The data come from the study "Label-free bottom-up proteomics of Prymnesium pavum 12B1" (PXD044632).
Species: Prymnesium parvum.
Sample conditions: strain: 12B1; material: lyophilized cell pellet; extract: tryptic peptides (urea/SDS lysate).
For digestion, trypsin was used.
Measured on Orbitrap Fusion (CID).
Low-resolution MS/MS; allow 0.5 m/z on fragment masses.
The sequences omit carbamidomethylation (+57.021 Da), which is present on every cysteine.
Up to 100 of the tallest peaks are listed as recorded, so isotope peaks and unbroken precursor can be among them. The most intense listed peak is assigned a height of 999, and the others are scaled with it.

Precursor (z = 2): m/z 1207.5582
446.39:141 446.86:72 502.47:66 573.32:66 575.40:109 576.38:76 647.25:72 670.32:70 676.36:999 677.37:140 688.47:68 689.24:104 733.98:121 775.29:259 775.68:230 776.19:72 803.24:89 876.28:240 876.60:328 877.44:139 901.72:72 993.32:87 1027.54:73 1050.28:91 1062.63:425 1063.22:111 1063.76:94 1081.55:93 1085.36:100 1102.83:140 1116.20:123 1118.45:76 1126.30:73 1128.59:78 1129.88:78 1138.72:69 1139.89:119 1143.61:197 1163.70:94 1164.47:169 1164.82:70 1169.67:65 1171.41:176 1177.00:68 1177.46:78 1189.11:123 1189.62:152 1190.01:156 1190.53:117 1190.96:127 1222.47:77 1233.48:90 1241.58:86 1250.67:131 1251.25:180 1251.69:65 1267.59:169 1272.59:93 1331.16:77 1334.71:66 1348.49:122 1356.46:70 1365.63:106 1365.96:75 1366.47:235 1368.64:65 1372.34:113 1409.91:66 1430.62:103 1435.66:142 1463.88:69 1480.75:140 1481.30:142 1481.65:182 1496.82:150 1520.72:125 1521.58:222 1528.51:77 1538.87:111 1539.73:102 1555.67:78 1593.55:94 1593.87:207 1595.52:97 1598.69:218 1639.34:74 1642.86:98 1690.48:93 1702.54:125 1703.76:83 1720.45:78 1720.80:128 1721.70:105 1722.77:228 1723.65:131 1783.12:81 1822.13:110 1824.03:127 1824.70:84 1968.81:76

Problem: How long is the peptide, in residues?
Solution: The peptide has 22 residues.

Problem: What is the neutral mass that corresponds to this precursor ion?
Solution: Neutral mass = 2 × (m/z − 1.00728) = 2413.102 Da.

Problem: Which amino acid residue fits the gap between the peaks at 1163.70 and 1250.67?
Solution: That is a gap of 86.97, so it matches serine (S) (residue mass 87.03).

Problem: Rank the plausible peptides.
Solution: TASTTETELDDSTWTVTETGLR (confident, 99%)

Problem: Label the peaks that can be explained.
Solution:
mz,ion
446.39,y4
575.40,y5 +E
676.36,y6 +T
775.29,y7 +V
876.60,y8 +T
1062.63,y9 +W
1163.70,y10 +T
1250.67,y11 +S
1365.63,y12 +D
1480.75,y13 +D
1593.87,y14 +L
1722.77,y15 +E
1824.03,y16 +T
1027.54,y18++ +TE
1164.47,b11
1538.87,b14 +STW
1968.81,b18
1463.88,y13-NH3
573.32,b6-H2O
803.24,b8-H2O
1233.48,b12-H2O
1334.71,b13-H2O
1520.72,b14-H2O
1720.80,b16-H2O
677.37,y6 M+1
877.44,y8 M+1
1539.73,b14 M+1
1721.70,b16-H2O M+1
1723.65,y15 M+1

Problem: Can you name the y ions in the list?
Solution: y4, y5, y6, y7, y8, y9, y10, y11, y12, y13, y14, y15, y16 and y18.

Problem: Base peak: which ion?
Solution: Identity of m/z 676.36: y6 - the last 6 residues (TETGLR), charge 1+.

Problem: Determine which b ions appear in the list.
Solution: b11, b14 and b18.

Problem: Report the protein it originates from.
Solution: peptidylprolyl isomerase (AB1Y20_021613, A0AB34JL47), residues 36 to 57.